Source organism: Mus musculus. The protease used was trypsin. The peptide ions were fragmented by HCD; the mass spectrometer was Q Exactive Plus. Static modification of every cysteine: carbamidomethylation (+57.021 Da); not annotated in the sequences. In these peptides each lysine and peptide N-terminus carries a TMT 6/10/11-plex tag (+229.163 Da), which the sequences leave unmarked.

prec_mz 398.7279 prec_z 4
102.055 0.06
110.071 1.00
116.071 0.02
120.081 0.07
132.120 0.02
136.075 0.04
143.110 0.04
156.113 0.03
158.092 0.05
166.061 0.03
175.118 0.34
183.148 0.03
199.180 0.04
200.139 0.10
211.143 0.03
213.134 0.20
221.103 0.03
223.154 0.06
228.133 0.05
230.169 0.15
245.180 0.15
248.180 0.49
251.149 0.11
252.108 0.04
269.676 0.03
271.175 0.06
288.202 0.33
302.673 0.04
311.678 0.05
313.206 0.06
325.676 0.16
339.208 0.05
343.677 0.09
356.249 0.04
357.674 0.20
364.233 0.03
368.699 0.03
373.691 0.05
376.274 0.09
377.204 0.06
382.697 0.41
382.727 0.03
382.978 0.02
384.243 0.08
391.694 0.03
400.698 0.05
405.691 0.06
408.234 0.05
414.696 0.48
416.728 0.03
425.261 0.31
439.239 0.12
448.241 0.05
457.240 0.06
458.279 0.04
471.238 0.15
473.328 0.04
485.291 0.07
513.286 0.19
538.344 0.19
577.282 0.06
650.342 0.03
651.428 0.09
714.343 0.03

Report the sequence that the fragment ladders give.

The precursor's neutral mass is 1590.882 Da, given m/z 398.7279 and charge 4+.

y series, read from the C-terminus, starting from water plus a proton (19.018):
y1 175.118: +156.100 = R
y2 288.202: +113.084 = L/I
y3 425.261: +137.059 = H
y4 538.344: +113.083 = L/I
y5 651.428: +113.084 = L/I
The last y ion falls 940.46 short of MH+, which corresponds to an unresolved gap

b-ion series, N-terminus onward, starting at 1.007 (a proton):
b1 377.204: +376.197 = M(+15.99) with the terminal +229.16
b2 448.241: +71.037 = A
b3 577.282: +129.041 = E
b4 714.343: +137.061 = H

b 714.343 plus y 651.428 differs from the neutral mass plus two protons by 227.13 = a gap (could be A + R, or L/I + N, or Q + V, in either order)

Result: M[Oxidation]AEH{227.13}LLHLR, incomplete where a mass is shown. I and L are not distinguished.

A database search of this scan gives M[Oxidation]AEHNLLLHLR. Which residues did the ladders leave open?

- NL: calculated 227.127, observed 227.13
Peptide mass: 1590.887 Da (calculated).

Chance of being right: 99%
Ions assigned:
- E immonium, 102.055
- H immonium, 110.071
- y1-NH3, 158.092
- y1, 175.118
- internal NL-CO, 200.139
- y3^2+, 213.134
- internal LH-CO, 223.154
- internal NL, 228.133
- intact tag, 230.169
- internal LH, 251.149
- internal HN, 252.108
- y4^2+, 269.676
- y2-NH3, 271.175
- y2, 288.202
- y8^3+, 339.208
- b4^2+, 357.674
- internal LLH, 364.233
- b1, 377.204
- parent-CH4SO^4+, 382.727
- parent-CH4SO^4+ isotope, 382.978
- b2-CH4SO, 384.243
- b5-H2O^2+, 405.691
- y3-NH3, 408.234
- b5^2+, 414.696
- y3, 425.261
- b2, 448.241
- b6^2+, 471.238
- b3-CH4SO, 513.286
- y4, 538.344
- b3, 577.282
- b4-CH4SO, 650.342
- y5, 651.428
- b4, 714.343